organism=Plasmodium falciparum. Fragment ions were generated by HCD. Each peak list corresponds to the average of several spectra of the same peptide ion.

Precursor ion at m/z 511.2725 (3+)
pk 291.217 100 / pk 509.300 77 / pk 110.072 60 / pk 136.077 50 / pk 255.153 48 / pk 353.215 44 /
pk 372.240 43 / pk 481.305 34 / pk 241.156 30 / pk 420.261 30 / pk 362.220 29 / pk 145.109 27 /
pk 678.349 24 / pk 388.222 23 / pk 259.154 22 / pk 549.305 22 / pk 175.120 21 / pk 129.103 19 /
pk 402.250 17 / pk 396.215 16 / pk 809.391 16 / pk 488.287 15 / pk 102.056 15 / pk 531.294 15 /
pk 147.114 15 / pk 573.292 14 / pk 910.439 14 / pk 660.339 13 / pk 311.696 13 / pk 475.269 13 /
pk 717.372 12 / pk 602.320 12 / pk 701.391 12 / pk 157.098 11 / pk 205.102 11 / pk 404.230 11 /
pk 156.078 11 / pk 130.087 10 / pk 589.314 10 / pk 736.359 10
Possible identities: {"(itraq4)-NIHITMEEEK(itraq4)": "99%"}
Elemental formula: C60[13C]6H110N16[15N]2O21S
Theoretical neutral mass: 1530.7956 Da
Matched intensity: 67%
Bonds covered: 9 of 9
Stretches of unproven order: none
Ions assigned:
102.056 → imm. E
110.072 → imm. H
145.109 → whole tag
255.153 → b3++
259.154 → b1
291.217 → y1
311.696 → b4++
353.215 → b5-H2O++
362.220 → b5++
372.240 → b2
402.250 → y2-H2O
420.261 → y2
481.305 → a3
509.300 → b3
531.294 → y3-H2O
549.305 → y3
660.339 → y4-H2O
678.349 → y4
809.391 → y5
910.439 → y6